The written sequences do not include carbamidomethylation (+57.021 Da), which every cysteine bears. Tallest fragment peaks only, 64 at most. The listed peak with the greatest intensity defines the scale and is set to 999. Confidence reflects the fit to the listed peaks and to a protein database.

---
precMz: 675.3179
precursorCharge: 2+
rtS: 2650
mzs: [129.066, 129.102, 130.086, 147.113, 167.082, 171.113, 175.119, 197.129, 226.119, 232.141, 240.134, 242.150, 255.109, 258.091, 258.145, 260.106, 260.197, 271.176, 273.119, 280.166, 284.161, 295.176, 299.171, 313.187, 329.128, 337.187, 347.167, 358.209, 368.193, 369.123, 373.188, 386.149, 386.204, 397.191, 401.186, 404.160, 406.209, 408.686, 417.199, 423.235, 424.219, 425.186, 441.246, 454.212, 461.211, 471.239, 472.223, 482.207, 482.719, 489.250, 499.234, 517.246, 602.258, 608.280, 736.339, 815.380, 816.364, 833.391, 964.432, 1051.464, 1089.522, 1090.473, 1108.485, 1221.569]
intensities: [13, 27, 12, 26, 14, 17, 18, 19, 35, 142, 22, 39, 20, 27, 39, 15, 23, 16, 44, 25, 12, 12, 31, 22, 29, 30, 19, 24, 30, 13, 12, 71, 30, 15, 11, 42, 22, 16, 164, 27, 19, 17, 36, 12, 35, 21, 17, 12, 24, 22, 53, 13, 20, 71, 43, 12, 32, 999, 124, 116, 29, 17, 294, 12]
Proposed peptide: GAIGSMPQFNDGR
Estimated confidence: 99%
Chemical formula: C56H88N18O19S | Intensity explained: 78% | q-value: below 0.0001 | Source protein: Cytochrome c oxidase subunit III (ccoP, A0AA86DZ22) | Location: 252-264 | Species: Sulfurospirillum multivorans | Stretches of unproven order: G1-A2
Assignments:
b2 129.066
IG internal 171.113
y1 175.119
PQ internal 226.119
y2 232.141
IGS-18 internal 240.134
b3 242.150
IGS internal 258.145
a4 271.176
b4 299.171
y3 347.167
a5 358.209
b5-18 368.193
PQF internal 373.188
b5 386.204
y7-17^2 408.686
y7^2 417.199
y4 461.211
y8^2 482.719
a6 489.250
b6-18 499.234
b6 517.246
PQFND internal 602.258
y5 608.280
y6 736.339
y7-18 815.380
y7-17 816.364
y7 833.391
y8 964.432
y9 1051.464
y10-18 1090.473
y10 1108.485
y11 1221.569

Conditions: Organisms in this study: Sulfurospirillum multivorans and Sulfurospirillum cavolei NBRC 109482. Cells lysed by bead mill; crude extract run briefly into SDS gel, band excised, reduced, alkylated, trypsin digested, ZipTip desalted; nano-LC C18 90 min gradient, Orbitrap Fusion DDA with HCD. Protease used: trypsin. Instrument: Orbitrap Fusion, HCD.